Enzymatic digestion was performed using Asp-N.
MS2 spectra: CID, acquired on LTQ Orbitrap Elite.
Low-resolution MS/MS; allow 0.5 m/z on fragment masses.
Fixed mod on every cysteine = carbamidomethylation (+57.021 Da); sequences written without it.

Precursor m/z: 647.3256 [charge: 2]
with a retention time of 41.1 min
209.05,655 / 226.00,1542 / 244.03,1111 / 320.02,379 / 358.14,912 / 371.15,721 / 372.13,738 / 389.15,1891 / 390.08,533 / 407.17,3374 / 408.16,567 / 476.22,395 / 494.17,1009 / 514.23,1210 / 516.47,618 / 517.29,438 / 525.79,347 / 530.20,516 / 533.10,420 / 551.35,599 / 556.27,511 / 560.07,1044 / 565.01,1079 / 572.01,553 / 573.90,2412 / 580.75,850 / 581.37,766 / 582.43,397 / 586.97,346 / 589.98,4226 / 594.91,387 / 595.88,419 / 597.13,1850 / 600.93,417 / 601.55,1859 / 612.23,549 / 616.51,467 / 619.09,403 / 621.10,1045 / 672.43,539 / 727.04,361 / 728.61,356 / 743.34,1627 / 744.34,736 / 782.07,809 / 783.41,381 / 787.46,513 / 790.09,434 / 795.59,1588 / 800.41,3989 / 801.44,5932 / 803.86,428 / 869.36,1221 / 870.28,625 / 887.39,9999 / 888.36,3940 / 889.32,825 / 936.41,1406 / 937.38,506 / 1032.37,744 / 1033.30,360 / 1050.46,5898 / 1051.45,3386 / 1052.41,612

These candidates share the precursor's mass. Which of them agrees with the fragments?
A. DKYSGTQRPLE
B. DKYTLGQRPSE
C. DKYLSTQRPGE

Candidate A, DKYSGTQRPLE.

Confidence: almost certain
Annotated peaks: 226.00 is b2-H2O | 244.03 is b2 | 358.14 is y3 | 372.13 is y6++ | 389.15 is b3-H2O | 407.17 is b3 | 408.16 is b3 13C | 476.22 is b4-H2O | 494.17 is b4 | 514.23 is y4 | 525.79 is y9++ | 533.10 is b5-H2O | 573.90 is b10++ | 580.75 is y10-H2O++ | 589.98 is y10++ | 743.34 is y6 | 744.34 is y6 13C | 783.41 is y7-NH3 | 800.41 is y7 | 869.36 is y8-H2O | 887.39 is y8 | 888.36 is y8 13C | 936.41 is b8 | 937.38 is b8 13C | 1032.37 is y9-H2O | 1033.30 is y9-H2O 13C | 1050.46 is y9 | 1051.45 is y9 13C